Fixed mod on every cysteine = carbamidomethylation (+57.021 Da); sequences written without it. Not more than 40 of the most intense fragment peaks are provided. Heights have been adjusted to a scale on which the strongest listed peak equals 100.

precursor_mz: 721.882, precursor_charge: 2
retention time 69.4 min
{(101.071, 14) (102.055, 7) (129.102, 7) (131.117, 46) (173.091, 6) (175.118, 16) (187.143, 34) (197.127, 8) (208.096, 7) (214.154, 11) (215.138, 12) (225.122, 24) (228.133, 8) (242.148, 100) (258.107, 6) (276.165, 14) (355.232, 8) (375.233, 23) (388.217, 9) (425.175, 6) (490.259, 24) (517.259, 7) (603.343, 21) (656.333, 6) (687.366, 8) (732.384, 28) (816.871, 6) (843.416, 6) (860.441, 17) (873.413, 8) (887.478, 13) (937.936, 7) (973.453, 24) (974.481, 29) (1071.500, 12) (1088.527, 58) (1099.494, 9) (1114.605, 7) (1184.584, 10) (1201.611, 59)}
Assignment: LQINNQEIDVTR, probability 99%
Mods: none
Molecular formula: C60H103N19O22
Share of listed intensity explained: 69%
Bond coverage: 10 of 11
Source protein: Inter-alpha-trypsin inhibitor heavy chain 3b, tandem duplicate 2 (itih3b.2, A0A671YDN4)
Location: 878-889
Fragment assignments: 242.148 = b2, 1201.611 = y10, 1088.527 = y9, 974.481 = y8, 732.384 = y6, 490.259 = y4, 225.122 = b2-NH3, 375.233 = y3, 603.343 = y5, 860.441 = y7, 175.118 = y1, 101.071 = imm(Q), 276.165 = y2, 1071.500 = y9-NH3, 214.154 = a2, 1184.584 = y10-NH3, 228.133 = int. IN, 355.232 = b3, 102.055 = imm(E), 258.107 = int. QE, 843.416 = y7-NH3, 656.333 = y11-H2O^2

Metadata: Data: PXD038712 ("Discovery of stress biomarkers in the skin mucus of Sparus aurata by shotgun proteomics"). organism=Sparus aurata. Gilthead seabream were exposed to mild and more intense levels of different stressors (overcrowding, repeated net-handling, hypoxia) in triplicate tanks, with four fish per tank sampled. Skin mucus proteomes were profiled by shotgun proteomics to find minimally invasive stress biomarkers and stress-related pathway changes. Sample conditions: material: skin mucus; treatment: hypoxia. Proteolysis was carried out with trypsin. The instrument was Q Exactive.